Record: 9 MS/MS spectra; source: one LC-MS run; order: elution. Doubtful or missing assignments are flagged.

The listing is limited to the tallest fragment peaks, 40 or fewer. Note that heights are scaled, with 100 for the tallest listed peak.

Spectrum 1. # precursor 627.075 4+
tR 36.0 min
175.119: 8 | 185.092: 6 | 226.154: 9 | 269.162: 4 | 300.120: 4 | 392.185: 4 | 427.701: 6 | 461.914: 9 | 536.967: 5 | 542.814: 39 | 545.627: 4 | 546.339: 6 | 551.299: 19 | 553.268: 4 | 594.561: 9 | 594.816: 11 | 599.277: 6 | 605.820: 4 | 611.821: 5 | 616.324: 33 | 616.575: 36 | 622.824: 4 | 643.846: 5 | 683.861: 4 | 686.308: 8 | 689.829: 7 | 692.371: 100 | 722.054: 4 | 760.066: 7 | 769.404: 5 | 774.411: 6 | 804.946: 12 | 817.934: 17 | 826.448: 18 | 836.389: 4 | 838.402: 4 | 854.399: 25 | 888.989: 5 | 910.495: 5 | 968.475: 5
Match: SPDGNKSPAPK[Carbamyl]PSDLRPGDVSGKR
Est. probability: 0.40
Other candidates: none in contention
Fragment annotation: {"y1+": 175.12, "b2+": 185.09, "int(PK[Carbamyl])": 269.16, "b3+": 300.12, "b8++": 392.19, "b9++": 427.70, "y13+++": 461.91, "y10++": 542.81, "y5+": 546.34, "y15+++": 551.30, "b11-NH3++": 553.27, "b6+": 599.28, "precursor-NH3++++": 622.82, "y12++": 643.85, "y13-NH3++": 683.86, "b7+": 686.31, "y13++": 692.37, "y14-NH3++": 769.40, "y22+++": 774.41, "y15-NH3++": 817.93, "y15++": 826.45, "b9-H2O+": 836.39, "b9+": 854.40, "y17++": 910.50}

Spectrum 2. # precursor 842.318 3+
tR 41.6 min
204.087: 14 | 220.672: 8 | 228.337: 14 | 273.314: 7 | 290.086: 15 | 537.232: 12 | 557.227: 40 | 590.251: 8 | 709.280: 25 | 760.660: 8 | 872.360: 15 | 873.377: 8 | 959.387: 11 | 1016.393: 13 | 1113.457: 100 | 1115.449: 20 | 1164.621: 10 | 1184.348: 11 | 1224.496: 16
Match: GNC[Carbamidomethyl]EC[Carbamidomethyl]GSC[Carbamidomethyl]VC[Carbamidomethyl]VQPGSYGDTC[Carbamidomethyl]EK isolated at M+1
Est. probability: 0.90
Other candidates: none in contention
Fragment annotation: {"y4+": 537.23, "y10++": 557.23, "y6+": 709.28, "y7+": 872.36, "y8+": 959.39, "y9+": 1016.39, "y10+": 1113.46, "b10+": 1184.35, "y11-NH3+": 1224.50}

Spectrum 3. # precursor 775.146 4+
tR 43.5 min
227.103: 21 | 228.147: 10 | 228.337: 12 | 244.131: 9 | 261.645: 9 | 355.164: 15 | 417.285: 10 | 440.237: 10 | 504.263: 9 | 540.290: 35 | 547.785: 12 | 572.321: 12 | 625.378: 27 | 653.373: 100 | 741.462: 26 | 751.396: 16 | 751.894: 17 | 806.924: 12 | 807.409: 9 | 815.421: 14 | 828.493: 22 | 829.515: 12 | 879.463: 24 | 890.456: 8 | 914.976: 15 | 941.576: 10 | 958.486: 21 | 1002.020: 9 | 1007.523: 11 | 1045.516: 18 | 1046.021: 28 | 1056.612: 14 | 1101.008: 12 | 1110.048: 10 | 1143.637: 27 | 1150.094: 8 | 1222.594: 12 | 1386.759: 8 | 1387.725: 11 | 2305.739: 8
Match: ARPSQLPEQSSSAQQN[Deamidated]GSVSDISPVQAAKK isolated at M+1
Est. probability: 0.90
Other candidates: none in contention
Fragment annotation: {"int(PE)": 227.10, "b2+": 228.15, "int(GSV)": 244.13, "b5-H2O++": 261.65, "y4+": 417.29, "b8++": 440.24, "b9++": 504.26, "b5+": 540.29, "b10++": 547.79, "y11++": 572.32, "a6+": 625.38, "b6+": 653.37, "y7+": 741.46, "y15++": 751.40, "y15++ isotope": 751.89, "y16-NH3++": 806.92, "y16++": 815.42, "y8+": 828.49, "b8+": 879.46, "y18++": 914.98, "y9+": 941.58, "y19++": 958.49, "y20++": 1002.02, "b9+": 1007.52, "y21++": 1045.52, "y21++ isotope": 1046.02, "y10+": 1056.61, "y11+": 1143.64, "y24++": 1222.59, "y14+": 1386.76}

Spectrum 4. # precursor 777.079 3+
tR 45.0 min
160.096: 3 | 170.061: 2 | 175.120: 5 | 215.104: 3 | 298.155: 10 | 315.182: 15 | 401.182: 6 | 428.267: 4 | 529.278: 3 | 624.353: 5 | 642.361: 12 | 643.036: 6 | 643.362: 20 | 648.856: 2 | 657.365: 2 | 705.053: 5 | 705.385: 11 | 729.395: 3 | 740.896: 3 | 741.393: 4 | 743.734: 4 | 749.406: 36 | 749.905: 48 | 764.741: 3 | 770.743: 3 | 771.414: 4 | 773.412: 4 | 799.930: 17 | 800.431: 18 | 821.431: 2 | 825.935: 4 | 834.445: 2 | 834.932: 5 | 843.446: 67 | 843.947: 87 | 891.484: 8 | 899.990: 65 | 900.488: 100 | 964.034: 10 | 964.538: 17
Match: VDWKLSTPSPSSIRPVHHQR isolated at M+2
Est. probability: 0.90
Other candidates: none in contention
Fragment annotation: {"y1+": 175.12, "b2+": 215.10, "int(WK)": 315.18, "b3+": 401.18, "int(WKL)": 428.27, "b4+": 529.28, "b5-H2O+": 624.35, "b5+": 642.36, "b5+ isotope": 643.36, "y11-NH3++": 648.86, "y11++": 657.37, "y18+++": 705.05, "y18+++ isotope": 705.39, "b6+": 729.40, "y13-NH3++": 740.90, "y13-NH3++ isotope": 741.39, "y13++": 749.41, "y13++ isotope": 749.91, "precursor-NH3+++": 770.74, "y6+": 773.41, "y14++": 799.93, "y14++ isotope": 800.43, "y15-H2O++": 834.45, "y15-NH3++": 834.93, "y15++": 843.45, "y15++ isotope": 843.95, "y16-NH3++": 891.48, "y16++": 899.99, "y16++ isotope": 900.49, "y17++": 964.03, "y17++ isotope": 964.54}

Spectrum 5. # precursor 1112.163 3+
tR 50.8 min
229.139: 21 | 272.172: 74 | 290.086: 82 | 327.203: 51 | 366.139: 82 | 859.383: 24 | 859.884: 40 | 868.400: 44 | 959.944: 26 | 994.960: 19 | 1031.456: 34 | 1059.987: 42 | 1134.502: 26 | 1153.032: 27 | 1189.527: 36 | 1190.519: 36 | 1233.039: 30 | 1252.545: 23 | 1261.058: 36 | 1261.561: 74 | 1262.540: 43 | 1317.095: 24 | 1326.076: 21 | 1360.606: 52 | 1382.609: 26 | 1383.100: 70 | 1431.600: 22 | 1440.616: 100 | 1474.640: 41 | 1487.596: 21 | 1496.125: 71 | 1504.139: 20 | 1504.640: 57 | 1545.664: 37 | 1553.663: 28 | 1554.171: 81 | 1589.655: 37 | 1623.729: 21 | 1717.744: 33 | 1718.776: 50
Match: no peptide assigned

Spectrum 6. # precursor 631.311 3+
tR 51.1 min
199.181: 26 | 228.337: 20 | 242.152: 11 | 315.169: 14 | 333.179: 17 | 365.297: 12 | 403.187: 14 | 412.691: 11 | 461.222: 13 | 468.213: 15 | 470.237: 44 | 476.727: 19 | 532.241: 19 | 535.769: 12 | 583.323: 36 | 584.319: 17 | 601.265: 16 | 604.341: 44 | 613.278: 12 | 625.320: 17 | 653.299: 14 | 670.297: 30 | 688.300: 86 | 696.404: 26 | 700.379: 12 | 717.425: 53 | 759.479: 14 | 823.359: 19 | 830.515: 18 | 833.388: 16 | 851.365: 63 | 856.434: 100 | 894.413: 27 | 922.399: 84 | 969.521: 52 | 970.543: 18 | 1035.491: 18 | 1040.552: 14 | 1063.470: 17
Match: ARDNSGSYALC[Carbamidomethyl]LLHEGK isolated at M+1
Est. probability: 0.99
Other candidates: none in contention
Fragment annotation: {"y3-H2O+": 315.17, "y3+": 333.18, "y4+": 470.24, "y5+": 583.32, "b6+": 601.27, "b7-H2O+": 670.30, "b7+": 688.30, "y6+": 696.40, "b8+": 851.37, "y7+": 856.43, "a9+": 894.41, "b9+": 922.40, "y8+": 969.52, "b10+": 1035.49, "y9+": 1040.55}

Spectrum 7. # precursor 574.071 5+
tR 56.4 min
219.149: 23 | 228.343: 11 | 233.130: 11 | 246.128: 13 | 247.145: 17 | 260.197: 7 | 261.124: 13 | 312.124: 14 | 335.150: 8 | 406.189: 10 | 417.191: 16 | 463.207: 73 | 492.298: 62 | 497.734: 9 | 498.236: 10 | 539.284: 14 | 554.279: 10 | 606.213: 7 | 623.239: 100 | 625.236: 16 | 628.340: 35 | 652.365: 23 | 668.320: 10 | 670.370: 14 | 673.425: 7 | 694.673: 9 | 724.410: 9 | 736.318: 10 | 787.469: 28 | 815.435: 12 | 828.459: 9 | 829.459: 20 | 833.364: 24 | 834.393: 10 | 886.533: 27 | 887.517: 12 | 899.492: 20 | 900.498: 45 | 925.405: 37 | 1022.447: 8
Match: ELKGELYC[Carbamidomethyl]LPC[Carbamidomethyl]HDKMGVPIC[Carbamidomethyl]GAC[Carbamidomethyl]R isolated at M+3
Est. probability: 0.90
Other candidates: none in contention
Fragment annotation: {"y5++": 312.12, "y2+": 335.15, "y3+": 406.19, "y7++": 417.19, "y4+": 463.21, "b5-H2O+": 539.28, "y5-NH3+": 606.21, "y5+": 623.24, "b6-H2O+": 652.37, "b6+": 670.37, "y6+": 736.32, "b7-H2O+": 815.44, "y7+": 833.36}

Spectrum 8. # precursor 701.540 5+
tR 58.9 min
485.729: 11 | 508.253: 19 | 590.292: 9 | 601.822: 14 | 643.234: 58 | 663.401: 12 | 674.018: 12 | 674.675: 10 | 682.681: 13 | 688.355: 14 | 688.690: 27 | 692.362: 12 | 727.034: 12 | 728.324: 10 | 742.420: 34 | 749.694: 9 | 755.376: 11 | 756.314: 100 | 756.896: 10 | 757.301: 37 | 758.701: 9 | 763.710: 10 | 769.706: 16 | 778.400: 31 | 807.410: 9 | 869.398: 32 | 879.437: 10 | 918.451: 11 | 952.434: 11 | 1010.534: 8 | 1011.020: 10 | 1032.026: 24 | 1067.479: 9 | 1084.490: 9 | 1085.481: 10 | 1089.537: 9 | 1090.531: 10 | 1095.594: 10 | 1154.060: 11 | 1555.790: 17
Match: THSDSDILTNIEDPSSHVPEFSSSSK[Carbamyl]TSTVKK
Est. probability: 0.35
Other candidates: none in contention
Fragment annotation: {"b9++": 485.73, "int(PSSHV)": 508.25, "b11-H2O++": 590.29, "b6+": 643.23, "y6+": 663.40, "y19+++": 688.36, "y19+++ isotope": 688.69, "a7+": 728.32, "b7+": 756.31, "y21+++": 769.71, "y14++": 778.40, "y22+++": 807.41, "b8+": 869.40, "b9-H2O+": 952.43, "y19++": 1032.03, "b10-NH3+": 1067.48, "b10+": 1084.49, "y20++": 1089.54, "y10+": 1095.59, "y21++": 1154.06, "y14+": 1555.79}

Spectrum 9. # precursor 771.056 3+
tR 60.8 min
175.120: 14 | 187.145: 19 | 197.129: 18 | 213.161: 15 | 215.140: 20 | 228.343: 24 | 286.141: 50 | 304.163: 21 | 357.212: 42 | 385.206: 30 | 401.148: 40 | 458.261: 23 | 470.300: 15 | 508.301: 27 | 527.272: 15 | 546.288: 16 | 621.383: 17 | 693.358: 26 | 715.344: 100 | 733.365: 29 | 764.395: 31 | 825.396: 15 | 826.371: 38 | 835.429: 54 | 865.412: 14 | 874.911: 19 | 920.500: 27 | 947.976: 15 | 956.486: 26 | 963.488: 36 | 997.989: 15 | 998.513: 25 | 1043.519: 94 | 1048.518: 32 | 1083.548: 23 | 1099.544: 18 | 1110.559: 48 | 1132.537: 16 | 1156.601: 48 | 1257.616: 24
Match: ITTTKQQDHFFQAAFLEER isolated at M+1
Est. probability: 0.99
Other candidates: none in contention
Fragment annotation: {"y1+": 175.12, "a2+": 187.15, "b2-H2O+": 197.13, "b2+": 215.14, "y2+": 304.16, "b9++": 527.27, "y4+": 546.29, "y5+": 693.36, "y6+": 764.40, "y7+": 835.43, "y14-NH3++": 874.91, "y8+": 963.49, "y16++": 997.99, "y17++": 1048.52, "y9+": 1110.56, "y10+": 1257.62}

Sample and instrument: The biological source of the sample is Mus musculus. The study checks by N-glycoproteomics whether knocking out Fut8, the enzyme that adds core fucose, removes core fucosylation from mouse platelet proteins. Platelet lysates from healthy wild-type mice (n = 3) and Fut8 knockout mice (n = 3) were compared. Sample details: material: platelet lysate; extract: HILIC glycopeptide enrichment of tryptic peptides. The digesting enzyme was trypsin. The mass spectrometer used was Orbitrap Exploris 480, with HCD as the fragmentation method.